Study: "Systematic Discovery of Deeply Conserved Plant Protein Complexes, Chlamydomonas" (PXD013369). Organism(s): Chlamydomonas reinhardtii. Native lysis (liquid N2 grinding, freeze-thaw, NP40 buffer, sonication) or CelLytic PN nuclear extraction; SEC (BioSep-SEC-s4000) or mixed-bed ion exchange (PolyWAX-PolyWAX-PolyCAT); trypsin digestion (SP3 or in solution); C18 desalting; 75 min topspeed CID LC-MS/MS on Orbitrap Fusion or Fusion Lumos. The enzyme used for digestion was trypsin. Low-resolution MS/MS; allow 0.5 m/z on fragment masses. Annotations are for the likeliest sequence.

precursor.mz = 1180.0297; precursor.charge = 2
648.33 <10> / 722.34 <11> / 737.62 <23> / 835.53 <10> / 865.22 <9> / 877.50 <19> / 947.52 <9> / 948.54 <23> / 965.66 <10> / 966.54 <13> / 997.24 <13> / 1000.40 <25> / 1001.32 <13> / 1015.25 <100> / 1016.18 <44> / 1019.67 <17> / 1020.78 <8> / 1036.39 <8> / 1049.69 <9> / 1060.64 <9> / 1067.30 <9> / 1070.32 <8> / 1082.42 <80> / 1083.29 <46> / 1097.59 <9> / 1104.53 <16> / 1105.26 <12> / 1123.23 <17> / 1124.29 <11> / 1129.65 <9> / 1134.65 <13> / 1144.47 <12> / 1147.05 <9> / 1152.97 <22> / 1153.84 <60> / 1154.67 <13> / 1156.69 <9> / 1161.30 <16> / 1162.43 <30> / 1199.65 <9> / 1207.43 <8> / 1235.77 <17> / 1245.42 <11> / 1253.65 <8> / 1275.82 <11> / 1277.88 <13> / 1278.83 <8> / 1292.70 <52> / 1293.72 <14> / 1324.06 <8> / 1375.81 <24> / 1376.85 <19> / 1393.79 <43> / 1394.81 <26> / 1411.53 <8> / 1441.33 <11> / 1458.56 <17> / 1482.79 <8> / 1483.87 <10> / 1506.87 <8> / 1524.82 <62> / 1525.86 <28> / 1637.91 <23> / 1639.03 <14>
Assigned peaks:
* 648.33 = y6
* 877.50 = y8
* 1019.67 = y10
* 1134.65 = y11
* 1235.77 = y12
* 1292.70 = y13
* 1393.79 = y14
* 1524.82 = y15
* 1637.91 = y16
* 722.34 = b7
* 835.53 = b8
* 966.54 = b9
* 1411.53 = b14
* 1482.79 = b15
* 1070.32 = y21-H2O 2+
* 948.54 = y9 or b9-H2O
* 1020.78 = y10 M+1
* 1293.72 = y13 M+1
* 1394.81 = y14 M+1
* 1525.86 = y15 M+1
* 1639.03 = y16 M+1
Call: AMAEDGFIMTGTDAATQTETAAR (99%)
Modifications: none | Formula: C96H155N27O38S2 | Monoisotopic mass: 2358.0468 Da | Precursor mass error: -0.8 ppm | Share of listed intensity explained: 34% | Backbone bonds with an ion: 10 of 22 | Taxon: Chlamydomonas reinhardtii | Measured neutral mass: 2358.045 Da